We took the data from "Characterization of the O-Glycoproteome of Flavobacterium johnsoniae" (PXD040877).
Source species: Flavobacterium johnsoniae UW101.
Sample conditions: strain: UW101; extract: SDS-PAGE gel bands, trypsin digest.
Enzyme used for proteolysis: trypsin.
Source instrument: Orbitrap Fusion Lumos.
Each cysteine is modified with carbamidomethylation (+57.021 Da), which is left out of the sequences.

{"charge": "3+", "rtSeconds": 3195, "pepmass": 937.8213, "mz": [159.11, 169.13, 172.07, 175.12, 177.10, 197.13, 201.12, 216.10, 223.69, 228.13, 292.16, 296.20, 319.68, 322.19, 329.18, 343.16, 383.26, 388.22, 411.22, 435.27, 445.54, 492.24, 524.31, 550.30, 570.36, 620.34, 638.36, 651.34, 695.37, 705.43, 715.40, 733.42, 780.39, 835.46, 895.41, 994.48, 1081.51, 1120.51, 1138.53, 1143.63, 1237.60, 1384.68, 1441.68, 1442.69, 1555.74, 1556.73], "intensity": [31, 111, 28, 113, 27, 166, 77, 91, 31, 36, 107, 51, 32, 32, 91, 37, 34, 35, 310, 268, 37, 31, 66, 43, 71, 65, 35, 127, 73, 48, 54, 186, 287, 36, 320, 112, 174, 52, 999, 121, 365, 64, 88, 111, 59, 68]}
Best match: YKISQIPVVDINGFVGSVDETDLFR (prob. 0.99)
Monoisotopic mass: 2810.4491 Da | Error: -2.5 ppm | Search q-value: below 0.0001 | Measured neutral mass: 2810.442 Da
Fragment annotation: 1138.53 (y10); 1237.60 (y11); 895.41 (y7); 411.22 (internal PVVD); 780.39 (y6); 435.27 (y3); 733.42 (b6); 1081.51 (y9); 197.13 (internal PV); 651.34 (y5); 1143.63 (b10); 175.12 (y1); 994.48 (y8); 1442.69 (y13 isotope); 169.13 (internal PV-CO); 292.16 (b2); 329.18 (internal ISQ); 216.10 (internal SQ); 1441.68 (y13); 201.12 (internal IS); 524.31 (internal PVVDI); 620.34 (b5); 1384.68 (y12); 1555.74 (y14); 715.40 (b6-H2O); 1120.51 (y10-H2O); 296.20 (internal PVV); 705.43 (a6); 550.30 (y4); 343.16 (internal DIN); 228.13 (internal IN); 388.22 (b3-NH3); 322.19 (y2); 172.07 (internal NG)